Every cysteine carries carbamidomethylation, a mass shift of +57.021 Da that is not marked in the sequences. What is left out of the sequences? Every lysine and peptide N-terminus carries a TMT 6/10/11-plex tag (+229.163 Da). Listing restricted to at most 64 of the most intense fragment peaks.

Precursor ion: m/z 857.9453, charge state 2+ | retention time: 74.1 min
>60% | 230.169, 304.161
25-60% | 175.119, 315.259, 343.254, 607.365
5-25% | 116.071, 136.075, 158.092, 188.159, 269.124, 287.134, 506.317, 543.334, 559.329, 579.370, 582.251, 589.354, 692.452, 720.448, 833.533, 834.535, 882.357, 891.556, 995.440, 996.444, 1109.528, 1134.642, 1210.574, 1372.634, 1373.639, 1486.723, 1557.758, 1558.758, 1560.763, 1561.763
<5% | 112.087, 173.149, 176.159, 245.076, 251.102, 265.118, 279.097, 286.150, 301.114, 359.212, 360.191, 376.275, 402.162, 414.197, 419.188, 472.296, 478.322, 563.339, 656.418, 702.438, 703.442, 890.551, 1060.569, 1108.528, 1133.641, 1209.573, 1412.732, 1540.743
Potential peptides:
1. IYTILGQDYDER: 0.99
Modifications: only the fixed ones
Elemental formula: C74[13C]4H120N17[15N]O25
Theoretical neutral mass: 1713.8777 Da
Mass error: -0.9 ppm
Share of listed intensity explained: 70%
Backbone bonds with an ion: 10 of 11
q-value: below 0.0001
Protein match: Prohibitin 1 (Phb1, P24156)
Protein positions: 106-117
Taxon: Drosophila melanogaster
Observed mass: 1713.876 Da
Annotated peaks:
304.161 → y(2)
230.169 → whole tag
175.119 → y(1)
343.254 → b(1)
607.365 → b(3)
315.259 → a(1)
582.251 → y(4)
720.448 → b(4)
506.317 → b(2)
136.075 → Y immonium
833.533 → b(5)
1372.634 → y(11)
882.357 → y(7)
287.134 → y(2)-NH3
158.092 → y(1)-NH3
995.440 → y(8)
589.354 → b(3)-H2O
579.370 → a(3)
692.452 → a(4)
702.438 → b(4)-H2O
478.322 → a(2)
112.087 → R-NH3 immonium
286.150 → y(2)-H2O
301.114 → internal GQD
890.551 → b(6)
1133.641 → b(8)
419.188 → y(3)
414.197 → internal LGQD
402.162 → y(3)-NH3
1209.573 → y(10)
1108.528 → y(9)
251.102 → internal DY-CO
279.097 → internal DY
265.118 → internal YT
245.076 → internal DE

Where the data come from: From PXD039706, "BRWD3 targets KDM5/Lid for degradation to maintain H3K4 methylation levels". Sample origin: Drosophila melanogaster. Sample details: material: embryos; time: 18-24 h after egg laying; extract: anti-HA immunoprecipitation; mixed conditions: BRWD3-HA IP and Oregon-R control IP, 3 replicates each. Proteins were proteolysed with trypsin. These are HCD spectra acquired on Orbitrap Fusion.